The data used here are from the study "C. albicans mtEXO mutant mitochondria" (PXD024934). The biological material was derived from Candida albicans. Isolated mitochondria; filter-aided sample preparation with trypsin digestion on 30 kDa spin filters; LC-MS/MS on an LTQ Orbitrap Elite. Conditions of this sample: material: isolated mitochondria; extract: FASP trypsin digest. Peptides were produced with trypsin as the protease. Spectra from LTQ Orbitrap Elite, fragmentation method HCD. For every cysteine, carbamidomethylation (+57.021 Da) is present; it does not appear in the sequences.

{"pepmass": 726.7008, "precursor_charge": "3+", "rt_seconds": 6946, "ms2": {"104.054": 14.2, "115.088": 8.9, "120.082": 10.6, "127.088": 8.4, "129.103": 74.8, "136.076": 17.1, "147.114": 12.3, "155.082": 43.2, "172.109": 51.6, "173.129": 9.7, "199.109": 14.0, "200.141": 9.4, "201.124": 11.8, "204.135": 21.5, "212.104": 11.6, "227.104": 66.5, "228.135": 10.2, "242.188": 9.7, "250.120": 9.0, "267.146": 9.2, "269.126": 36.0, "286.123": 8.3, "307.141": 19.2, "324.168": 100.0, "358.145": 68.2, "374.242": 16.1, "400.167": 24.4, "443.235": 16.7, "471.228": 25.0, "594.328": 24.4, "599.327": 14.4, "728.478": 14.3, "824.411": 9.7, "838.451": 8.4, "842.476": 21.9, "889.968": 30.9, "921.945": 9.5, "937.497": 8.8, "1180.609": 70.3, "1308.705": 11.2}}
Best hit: GGPGMPEMLKPSSALMGYGLGK
How sure: probable, 90%
Lower-ranked matches: n/a
Modifications: none; Monoisotopic mass: 2177.0683 Da; Precursor error: +5.6 ppm; Bond coverage: 10 of 21; Source protein: dihydroxy-acid dehydratase (ILV3, Q5AJY2); Location: 472-493; Neutral mass: 2177.081 Da; Residues the ladder does not order: G1-P3, P6-L9, P11-A14, L15-M16, G17-Y18, G19-L20
Fragment assignments: 129.103: y1-18, 1180.609: y12, 358.145: internal MPE, 269.126: b4, 889.968: y17^2, 471.228: internal PEML, 594.328: y6, 400.167: b5, 204.135: y2, 136.076: Y immonium, 374.242: y4, 599.327: internal PEMLK, 104.054: M immonium, 147.114: y1, 212.104: b3, 1308.705: y13, 228.135: internal GLG, 838.451: y8, 286.123: internal PGM